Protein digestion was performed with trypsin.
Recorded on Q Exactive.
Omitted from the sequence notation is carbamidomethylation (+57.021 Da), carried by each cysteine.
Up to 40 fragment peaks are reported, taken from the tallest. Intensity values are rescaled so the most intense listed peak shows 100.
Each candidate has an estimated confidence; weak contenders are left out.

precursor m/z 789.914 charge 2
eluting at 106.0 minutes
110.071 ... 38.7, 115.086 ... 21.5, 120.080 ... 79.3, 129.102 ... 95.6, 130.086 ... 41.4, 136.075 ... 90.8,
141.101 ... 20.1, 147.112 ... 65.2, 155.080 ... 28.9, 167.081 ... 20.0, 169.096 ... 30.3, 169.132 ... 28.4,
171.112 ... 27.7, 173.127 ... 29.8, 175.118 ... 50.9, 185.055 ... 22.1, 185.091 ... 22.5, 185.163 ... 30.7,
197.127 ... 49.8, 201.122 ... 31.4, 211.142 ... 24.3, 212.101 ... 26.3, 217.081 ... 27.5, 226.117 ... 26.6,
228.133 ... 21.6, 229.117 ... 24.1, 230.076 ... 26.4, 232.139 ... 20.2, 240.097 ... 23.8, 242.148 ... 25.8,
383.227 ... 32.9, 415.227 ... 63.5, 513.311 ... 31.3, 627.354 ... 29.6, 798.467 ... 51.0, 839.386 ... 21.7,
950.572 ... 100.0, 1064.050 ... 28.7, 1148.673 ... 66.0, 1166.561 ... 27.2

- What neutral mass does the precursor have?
  The value is 1577.813 Da, the product of (m/z − 1.00728) and 2.

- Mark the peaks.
  175.118 -> y1 | 230.076 -> b3 | 232.139 -> y2 | 242.148 -> internal-LAG | 513.311 -> y5 | 627.354 -> y6 | 839.386 -> b9 | 950.572 -> y9 | 1148.673 -> y11

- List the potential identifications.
  DGGSNPTPLLNPLAGR (secure, 99%)